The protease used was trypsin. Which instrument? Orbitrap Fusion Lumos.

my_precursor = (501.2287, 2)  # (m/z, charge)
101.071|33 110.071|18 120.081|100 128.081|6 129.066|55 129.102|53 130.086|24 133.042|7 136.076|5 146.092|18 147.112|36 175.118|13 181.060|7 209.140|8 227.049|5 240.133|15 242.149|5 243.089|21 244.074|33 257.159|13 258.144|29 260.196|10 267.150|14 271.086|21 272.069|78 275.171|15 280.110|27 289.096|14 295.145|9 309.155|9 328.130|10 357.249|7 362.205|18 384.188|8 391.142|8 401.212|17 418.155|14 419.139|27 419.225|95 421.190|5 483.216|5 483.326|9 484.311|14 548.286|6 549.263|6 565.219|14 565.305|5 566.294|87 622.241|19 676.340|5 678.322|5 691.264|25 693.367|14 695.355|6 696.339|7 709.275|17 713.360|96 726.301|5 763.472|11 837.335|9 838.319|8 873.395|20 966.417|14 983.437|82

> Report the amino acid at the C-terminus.
Lysine [K].

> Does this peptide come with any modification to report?
Yes, namely carbamidomethylation on C2.

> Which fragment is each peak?
ion	m/z
y1 +K	147.112
y2 +Q	275.171
y3 +S	362.205
y4 +G	419.225
y5 +F	566.294
y6 +F	713.360
y7 +C[Carbamidomethyl]	873.395
b2 +QC[Carbamidomethyl]	289.096
y1-H2O	129.102
y1-NH3	130.086
y2-H2O	257.159
y2-NH3	258.144
y4-H2O	401.212
y5-H2O	548.286
y5-NH3	549.263
y6-H2O	695.355
y6-NH3	696.339
b2-H2O	271.086
b2-NH3	272.069
b3-H2O	418.155
b3-NH3	419.139
b4-H2O	565.219
b5-H2O	622.241
b6-H2O	709.275
b7-H2O	837.335
b7-NH3	838.319
a1	101.071
int. FF-CO	267.150
int. FF	295.145
immonium F	120.081
immonium C(cam)	133.042

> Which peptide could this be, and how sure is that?
#1 QC[Carbamidomethyl]FFGSQK (0.99)

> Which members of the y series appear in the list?
y1, y2, y3, y4, y5, y6 and y7.